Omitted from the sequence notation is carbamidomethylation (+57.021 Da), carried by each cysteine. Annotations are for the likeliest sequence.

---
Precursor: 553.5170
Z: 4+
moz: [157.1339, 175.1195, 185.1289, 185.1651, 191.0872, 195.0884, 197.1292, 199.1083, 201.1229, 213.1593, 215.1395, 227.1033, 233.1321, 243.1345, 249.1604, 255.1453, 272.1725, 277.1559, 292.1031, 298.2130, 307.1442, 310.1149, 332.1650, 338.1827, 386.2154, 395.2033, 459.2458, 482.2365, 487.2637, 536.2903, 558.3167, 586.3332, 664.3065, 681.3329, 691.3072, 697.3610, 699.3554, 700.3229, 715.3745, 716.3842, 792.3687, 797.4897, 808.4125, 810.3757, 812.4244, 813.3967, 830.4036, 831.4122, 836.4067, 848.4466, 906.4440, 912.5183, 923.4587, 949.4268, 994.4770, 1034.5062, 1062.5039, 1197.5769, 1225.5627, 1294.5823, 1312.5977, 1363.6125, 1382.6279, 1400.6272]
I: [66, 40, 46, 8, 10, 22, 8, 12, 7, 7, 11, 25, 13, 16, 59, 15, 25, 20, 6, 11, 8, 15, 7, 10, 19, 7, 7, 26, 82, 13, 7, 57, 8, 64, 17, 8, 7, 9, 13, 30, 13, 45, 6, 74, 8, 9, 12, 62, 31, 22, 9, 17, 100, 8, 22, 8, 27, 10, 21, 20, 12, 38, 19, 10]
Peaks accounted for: 175.1195 = y1 | 272.1725 = y2 | 386.2154 = y3 | 487.2637 = y4 | 586.3332 = y5 | 715.3745 = y6 | 812.4244 = y7 | 277.1559 = b2 | 836.4067 = b7 | 1062.5039 = b9 | 1225.5627 = b10 | 1312.5977 = b11 | 700.3229 = b12^2+ | 255.1453 = y2-NH3 | 697.3610 = y6-H2O | 681.3329 = b6-H2O | 1294.5823 = b11-H2O | 691.3072 = b12-H2O^2+ | 249.1604 = a2 | 808.4125 = a7 | 1034.5062 = a9 | 1197.5769 = a10
Top hit: LYVDHAHPEYSSPEVTNPR
Confidence: 99%
Other possibilities: none close
PTMs: none
Elemental formula: C98H143N27O32
Theoretical neutral mass: 2210.0392 Da
Share of listed intensity explained: 40%
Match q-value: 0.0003
Protein: Depupylase (dop, A0ABY3ZA86)
Organism: Streptomyces rimosus
Measured neutral mass: 2210.039 Da
Residues the ladder does not order: L1-Y2, V3-H7, P8-E9

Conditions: Organism: Streptomyces rimosus subsp. rimosus. The sample: material: cells. Proteins were digested with trypsin. Spectra from Q Exactive HF. Peaks come from MaxQuant's processed lists, in which most multiply charged fragments are given as 1+.